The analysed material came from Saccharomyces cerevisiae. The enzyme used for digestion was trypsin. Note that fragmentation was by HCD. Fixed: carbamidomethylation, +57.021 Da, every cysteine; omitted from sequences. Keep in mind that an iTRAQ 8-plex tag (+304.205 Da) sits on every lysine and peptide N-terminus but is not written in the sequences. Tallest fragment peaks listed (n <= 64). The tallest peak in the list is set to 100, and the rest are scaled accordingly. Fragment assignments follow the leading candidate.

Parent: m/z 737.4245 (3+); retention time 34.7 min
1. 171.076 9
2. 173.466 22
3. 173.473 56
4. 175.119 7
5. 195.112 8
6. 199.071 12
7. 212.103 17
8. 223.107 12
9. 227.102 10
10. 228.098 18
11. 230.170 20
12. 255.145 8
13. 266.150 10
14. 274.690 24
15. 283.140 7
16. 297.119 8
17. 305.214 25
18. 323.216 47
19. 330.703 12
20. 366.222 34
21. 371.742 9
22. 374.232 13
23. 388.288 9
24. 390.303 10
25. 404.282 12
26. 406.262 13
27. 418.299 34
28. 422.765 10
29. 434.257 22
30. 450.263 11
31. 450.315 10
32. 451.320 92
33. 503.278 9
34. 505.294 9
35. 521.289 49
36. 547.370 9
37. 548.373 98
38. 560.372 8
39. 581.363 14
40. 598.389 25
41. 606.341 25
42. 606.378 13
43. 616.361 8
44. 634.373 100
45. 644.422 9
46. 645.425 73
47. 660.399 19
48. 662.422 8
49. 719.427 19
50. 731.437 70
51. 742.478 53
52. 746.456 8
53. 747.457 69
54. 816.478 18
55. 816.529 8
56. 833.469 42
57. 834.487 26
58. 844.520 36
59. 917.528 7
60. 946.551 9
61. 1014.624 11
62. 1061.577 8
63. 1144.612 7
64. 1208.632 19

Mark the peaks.
  634.373 b3
  548.373 y2
  451.320 y1
  645.425 y3
  747.457 b4
  742.478 y4
  521.289 b2
  323.216 y3^2
  834.487 b5
  305.214 intact tag
  274.690 y2^2
  434.257 b1
  1208.632 b9
  816.478 b5-H2O
  406.262 a1
  606.378 a3
  503.278 b2-H2O
  371.742 y4^2
  195.112 int PP
  1061.577 b8-H2O
  616.361 b3-H2O
  917.528 b6-H2O

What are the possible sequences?
* ESIISTGSEFLPPPK [firm]